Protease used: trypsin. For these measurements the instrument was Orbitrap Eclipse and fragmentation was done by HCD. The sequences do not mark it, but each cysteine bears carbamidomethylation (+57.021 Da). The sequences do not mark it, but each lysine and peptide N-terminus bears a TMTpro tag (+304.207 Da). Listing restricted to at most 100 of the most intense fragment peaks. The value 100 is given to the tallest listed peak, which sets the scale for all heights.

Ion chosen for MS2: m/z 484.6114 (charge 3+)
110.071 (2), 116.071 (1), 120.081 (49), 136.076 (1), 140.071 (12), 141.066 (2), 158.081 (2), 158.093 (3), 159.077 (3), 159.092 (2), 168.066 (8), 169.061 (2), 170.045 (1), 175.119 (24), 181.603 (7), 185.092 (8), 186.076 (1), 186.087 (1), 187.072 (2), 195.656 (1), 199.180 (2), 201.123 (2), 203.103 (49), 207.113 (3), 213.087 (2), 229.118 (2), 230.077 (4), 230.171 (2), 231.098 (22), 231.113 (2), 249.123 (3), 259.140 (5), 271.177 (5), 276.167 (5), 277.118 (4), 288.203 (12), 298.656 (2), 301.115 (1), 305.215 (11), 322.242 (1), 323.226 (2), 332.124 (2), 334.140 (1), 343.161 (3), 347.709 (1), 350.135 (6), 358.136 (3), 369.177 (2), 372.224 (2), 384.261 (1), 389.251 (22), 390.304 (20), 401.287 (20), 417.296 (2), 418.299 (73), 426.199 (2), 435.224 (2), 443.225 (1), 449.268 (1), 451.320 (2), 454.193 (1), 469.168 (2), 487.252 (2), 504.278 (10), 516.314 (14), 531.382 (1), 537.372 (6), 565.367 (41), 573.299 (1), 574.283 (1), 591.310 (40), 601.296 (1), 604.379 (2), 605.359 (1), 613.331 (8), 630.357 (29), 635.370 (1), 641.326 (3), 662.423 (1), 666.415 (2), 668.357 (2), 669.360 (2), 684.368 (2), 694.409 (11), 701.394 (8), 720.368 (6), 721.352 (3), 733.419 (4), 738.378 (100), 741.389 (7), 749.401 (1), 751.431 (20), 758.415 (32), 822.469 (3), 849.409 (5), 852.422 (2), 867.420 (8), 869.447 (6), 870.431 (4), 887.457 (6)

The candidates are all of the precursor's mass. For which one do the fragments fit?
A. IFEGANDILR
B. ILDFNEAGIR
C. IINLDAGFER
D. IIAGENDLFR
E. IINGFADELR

Best fit: A

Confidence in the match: 99%
Identified fragments:
  120.08 imm(F)
  158.09 y1-17
  159.08 internal EG-28
  169.06 internal EG-18
  175.12 y1
  186.09 internal AN
  187.07 internal EG
  201.12 internal DI-28
  229.12 internal DI
  230.08 internal ND
  249.12 internal FE-28
  271.18 y2-17
  277.12 internal FE
  288.20 y2
  301.12 internal AND
  305.22 cleaved tag
  334.14 internal FEG
  343.16 internal NDI
  358.14 internal GAND
  384.26 y3-17
  390.30 a1
  401.29 y3
  418.30 b1
  435.22 y8-18^2+
  516.31 y4
  537.37 a2
  565.37 b2
  613.33 y5-17
  630.36 y5
  666.42 a3
  684.37 y6-17
  694.41 b3
  701.39 y6
  733.42 b4-18
  741.39 y7-17
  751.43 b4
  758.42 y7
  822.47 b5
  869.45 y8-18
  870.43 y8-17
  887.46 y8